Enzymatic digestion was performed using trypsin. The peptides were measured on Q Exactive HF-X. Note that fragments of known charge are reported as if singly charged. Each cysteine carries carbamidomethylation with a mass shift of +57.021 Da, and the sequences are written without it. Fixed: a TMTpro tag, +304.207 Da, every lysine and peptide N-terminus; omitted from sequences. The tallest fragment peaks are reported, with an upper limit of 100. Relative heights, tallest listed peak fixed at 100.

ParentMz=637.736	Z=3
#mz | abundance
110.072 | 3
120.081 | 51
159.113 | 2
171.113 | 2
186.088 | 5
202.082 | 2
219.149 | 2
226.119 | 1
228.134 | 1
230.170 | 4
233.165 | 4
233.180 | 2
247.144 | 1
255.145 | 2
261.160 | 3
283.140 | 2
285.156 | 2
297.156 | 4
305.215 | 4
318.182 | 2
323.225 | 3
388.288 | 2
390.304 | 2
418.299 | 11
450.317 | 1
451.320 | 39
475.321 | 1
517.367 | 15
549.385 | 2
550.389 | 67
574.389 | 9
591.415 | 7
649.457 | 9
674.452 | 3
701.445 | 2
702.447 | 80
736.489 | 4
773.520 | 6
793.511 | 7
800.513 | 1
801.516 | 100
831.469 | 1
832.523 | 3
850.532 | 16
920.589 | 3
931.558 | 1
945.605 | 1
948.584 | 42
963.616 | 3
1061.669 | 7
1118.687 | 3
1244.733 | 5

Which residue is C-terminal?
Lysine [K].

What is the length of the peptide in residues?
13 residues long.

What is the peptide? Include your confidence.
LVGQVFLGGSVVK (confidence 99%)

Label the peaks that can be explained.
801.516 [b5]; 702.447 [b4]; 550.389 [y2]; 120.081 [imm(F)]; 948.584 [b6]; 451.320 [y1]; 850.532 [y6]; 517.367 [b2]; 418.299 [b1]; 649.457 [y3]; 574.389 [b3]; 1061.669 [b7]; 793.511 [y5]; 773.520 [a5]; 186.088 [internal GQ]; 1244.733 [b10-H2O]; 736.489 [y4]; 233.165 [internal FL-CO]; 305.215 [whole tag]; 1118.687 [b8]; 674.452 [a4]; 261.160 [internal FL]; 963.616 [y7]; 920.589 [a6]; 832.523 [y6-H2O]; 318.182 [internal FLG]; 171.113 [internal LG]; 285.156 [internal VGQ]; 390.304 [a1]; 202.082 [internal GGS]; 219.149 [internal VF-CO]; 228.134 [internal QV]; 945.605 [y7-H2O]; 247.144 [internal VF]; 931.558 [b6-NH3]

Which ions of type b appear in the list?
b1, b2, b3, b4, b5, b6, b7 and b8.

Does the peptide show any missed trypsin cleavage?
No, none.

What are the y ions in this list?
y1, y2, y3, y4, y5, y6 and y7.